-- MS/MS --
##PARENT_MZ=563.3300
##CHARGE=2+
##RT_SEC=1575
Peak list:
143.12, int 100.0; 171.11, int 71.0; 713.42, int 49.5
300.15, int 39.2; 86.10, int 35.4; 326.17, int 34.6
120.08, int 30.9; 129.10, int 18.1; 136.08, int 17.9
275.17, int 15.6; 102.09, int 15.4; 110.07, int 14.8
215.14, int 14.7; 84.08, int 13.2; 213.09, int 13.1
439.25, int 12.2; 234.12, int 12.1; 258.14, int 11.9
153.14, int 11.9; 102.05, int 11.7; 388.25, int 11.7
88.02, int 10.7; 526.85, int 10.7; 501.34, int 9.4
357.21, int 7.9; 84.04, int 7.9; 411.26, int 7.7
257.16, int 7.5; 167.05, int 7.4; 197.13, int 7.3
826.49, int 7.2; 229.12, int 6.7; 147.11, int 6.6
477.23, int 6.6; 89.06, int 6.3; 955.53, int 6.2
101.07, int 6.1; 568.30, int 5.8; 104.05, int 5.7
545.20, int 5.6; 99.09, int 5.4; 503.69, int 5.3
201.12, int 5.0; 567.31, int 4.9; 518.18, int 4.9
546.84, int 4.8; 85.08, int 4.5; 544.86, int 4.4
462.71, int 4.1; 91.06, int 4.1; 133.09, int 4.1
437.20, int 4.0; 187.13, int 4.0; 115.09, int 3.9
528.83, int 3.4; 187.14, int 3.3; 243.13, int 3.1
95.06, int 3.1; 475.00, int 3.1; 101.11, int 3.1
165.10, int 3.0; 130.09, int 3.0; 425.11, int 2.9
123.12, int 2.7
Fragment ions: y1 = 147.11, y2 = 275.17, y3 = 388.25, y4 = 501.34, y6 = 713.42, y6^2+ = 357.21, y7 = 826.49, y8 = 955.53, b2 = 171.11, b3 = 300.15, y1-18 = 129.10, y1-17 = 130.09, y2-18 = 257.16, y2-17 = 258.14, a2 = 143.12, int(VE-28) = 201.12, int(PD) = 213.09, int(EI-28) = 215.14, int(VE) = 229.12, int(EI) = 243.13, int(IPD) = 326.17, int(VEIP) = 439.25, int(PDLIQ) = 567.31, imm(E-18) = 84.04, imm(K-17) = 84.08, imm(L/I) = 86.10, imm(Q) = 101.07, imm(K) = 101.11, imm(E) = 102.05
Suggested sequence: AVEIPDLIQK
Probability: 99%
Formula: C51H88N12O16
Calculated monoisotopic mass: 1124.6441 Da
Error: +1.2 ppm
Bond coverage: 7 of 9
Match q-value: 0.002
From protein: Ubiquitin-fold modifier-conjugating enzyme 1 (UFC1, Q9Y3C8)
Residues: 147-156
Residues whose order the peaks leave open: A1-V2, P5-D6

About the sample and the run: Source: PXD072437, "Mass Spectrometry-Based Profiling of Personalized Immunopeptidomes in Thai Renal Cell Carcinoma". Taxon: Homo sapiens. The sample: material: kidney tumour tissue; clinical group: renal cell carcinoma; extract: HLA class I immunopeptides (W6/32 immunoprecipitation); fraction: 5. Was there a digestion step? No, the peptides were measured without protease treatment. The instrument was Q Exactive HF.